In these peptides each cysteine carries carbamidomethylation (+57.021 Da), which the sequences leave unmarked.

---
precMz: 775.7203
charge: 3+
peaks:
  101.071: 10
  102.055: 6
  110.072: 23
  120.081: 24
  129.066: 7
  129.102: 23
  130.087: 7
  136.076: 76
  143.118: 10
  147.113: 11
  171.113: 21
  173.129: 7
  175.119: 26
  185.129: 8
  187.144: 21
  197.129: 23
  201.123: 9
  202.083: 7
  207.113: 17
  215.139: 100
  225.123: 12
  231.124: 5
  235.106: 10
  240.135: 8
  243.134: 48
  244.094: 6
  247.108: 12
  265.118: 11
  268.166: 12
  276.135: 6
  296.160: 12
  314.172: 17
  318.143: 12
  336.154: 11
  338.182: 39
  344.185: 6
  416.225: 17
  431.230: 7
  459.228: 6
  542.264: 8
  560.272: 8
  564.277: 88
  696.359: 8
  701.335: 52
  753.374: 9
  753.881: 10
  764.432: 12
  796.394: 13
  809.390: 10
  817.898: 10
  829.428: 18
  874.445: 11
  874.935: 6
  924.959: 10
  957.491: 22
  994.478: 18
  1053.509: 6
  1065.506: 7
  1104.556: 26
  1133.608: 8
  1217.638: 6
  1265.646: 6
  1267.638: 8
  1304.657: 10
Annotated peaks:
y1 +R: 175.119
y2 +Y: 338.182
y4 +PE: 564.277
y5 +H: 701.335
y6 +K: 829.428
y7 +Q: 957.491
y8 +F: 1104.556
y9 +L: 1217.638
y10 +S: 1304.657
y11^2 +S: 696.359
y12^2 +N: 753.374
y13^2 +E: 817.898
y14^2 +L: 874.445
y15^2 +T: 924.959
b2 +EL: 243.134
b3 +A: 314.172
b17^2: 994.478
y13-NH3^2: 809.390
b2-H2O: 225.123
b3-H2O: 296.160
b4-H2O: 459.228
b5-H2O: 560.272
a1: 102.055
a2: 215.139
internal-SL-CO: 173.129
internal-LA: 185.129
internal-SL: 201.123
internal-NS: 202.083
internal-AY-CO: 207.113
internal-AY: 235.106
internal-EN: 244.094
internal-YT-H2O: 247.108
internal-YT: 265.118
internal-FQ: 276.135
internal-AYT-H2O: 318.143
internal-AYT: 336.154
immonium Q: 101.071
immonium H: 110.072
immonium F: 120.081
immonium Y: 136.076
y12^2 iso1: 753.881
Peptide candidates:
* ELAYTLENSSLFQKHPEYR (99%)
Mods: none
Elemental formula: C105H157N27O33
Theoretical neutral mass: 2324.1437 Da
Mass error: -2.0 ppm
Intensity explained: 77%
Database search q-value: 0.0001
Precursor neutral mass: 2324.139 Da
Order not fixed by the main ion series: E1-L2, P16-E17

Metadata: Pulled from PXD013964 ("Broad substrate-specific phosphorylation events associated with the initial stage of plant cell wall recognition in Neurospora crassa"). Derived from Neurospora crassa. Recorded for this sample: strain: FGSC 2489; genotype: wild type; medium: Vogel's salts, pre-grown on 2% sucrose; treatment: glucomannodextrins; dose: 2 mM; time: 2 minute. Proteolytic enzyme: trypsin. What were the spectra measured on? Q Exactive.